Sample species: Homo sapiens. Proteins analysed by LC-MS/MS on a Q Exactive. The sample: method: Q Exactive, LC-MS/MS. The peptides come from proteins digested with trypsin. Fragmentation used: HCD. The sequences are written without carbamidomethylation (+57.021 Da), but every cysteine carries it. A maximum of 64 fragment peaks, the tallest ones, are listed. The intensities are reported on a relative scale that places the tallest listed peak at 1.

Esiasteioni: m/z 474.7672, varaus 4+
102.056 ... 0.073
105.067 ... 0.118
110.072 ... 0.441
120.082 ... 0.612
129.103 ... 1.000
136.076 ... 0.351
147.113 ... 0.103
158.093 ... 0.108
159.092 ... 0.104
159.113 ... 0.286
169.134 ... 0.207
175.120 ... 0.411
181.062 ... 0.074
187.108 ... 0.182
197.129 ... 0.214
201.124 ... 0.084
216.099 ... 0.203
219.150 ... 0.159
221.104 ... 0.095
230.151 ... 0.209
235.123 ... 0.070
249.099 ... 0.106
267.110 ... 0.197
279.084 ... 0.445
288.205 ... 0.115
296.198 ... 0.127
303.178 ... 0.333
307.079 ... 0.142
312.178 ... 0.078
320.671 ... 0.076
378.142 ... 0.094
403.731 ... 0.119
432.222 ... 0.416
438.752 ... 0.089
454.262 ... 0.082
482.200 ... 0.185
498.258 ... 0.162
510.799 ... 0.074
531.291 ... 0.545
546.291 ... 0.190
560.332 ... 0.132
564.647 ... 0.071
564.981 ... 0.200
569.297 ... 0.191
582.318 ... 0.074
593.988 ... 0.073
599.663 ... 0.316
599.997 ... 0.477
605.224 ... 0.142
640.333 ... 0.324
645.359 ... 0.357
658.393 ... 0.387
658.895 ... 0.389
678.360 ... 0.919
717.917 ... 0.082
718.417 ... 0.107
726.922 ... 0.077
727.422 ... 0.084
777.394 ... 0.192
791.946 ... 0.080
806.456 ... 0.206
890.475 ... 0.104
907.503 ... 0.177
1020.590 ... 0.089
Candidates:
1. VSQEHPVVLTKFVEGAR - 99%
Backbone bonds with an ion: 13 of 16
Taxon: Homo sapiens
Measured neutral mass: 1895.040 Da
Order not shown by the fragments: Q3-E4, P6-V7, G15-A16
Peak annotations: {"175.120": "y1", "303.178": "y3", "432.222": "y4", "531.291": "y5", "678.360": "y6", "806.456": "y7", "403.731": "y7++", "907.503": "y8", "1020.590": "y9", "510.799": "y9++", "560.332": "y10++", "658.393": "y12++", "726.922": "y13++", "599.663": "y16+++", "187.108": "b2", "777.394": "b7", "158.093": "y1-NH3", "890.475": "y8-NH3", "717.917": "y13-H2O++", "718.417": "y13-NH3++", "159.113": "a2", "169.134": "int PV-CO", "197.129": "int PV", "216.099": "int SQ", "230.151": "int TK", "249.099": "int EH-H2O", "267.110": "int EH", "296.198": "int PVV", "482.200": "int SQEH", "102.056": "Imm-E", "110.072": "Imm-H", "120.082": "Imm-F", "599.997": "y16+++ 13C", "658.895": "y12++ 13C", "727.422": "y13++ 13C"}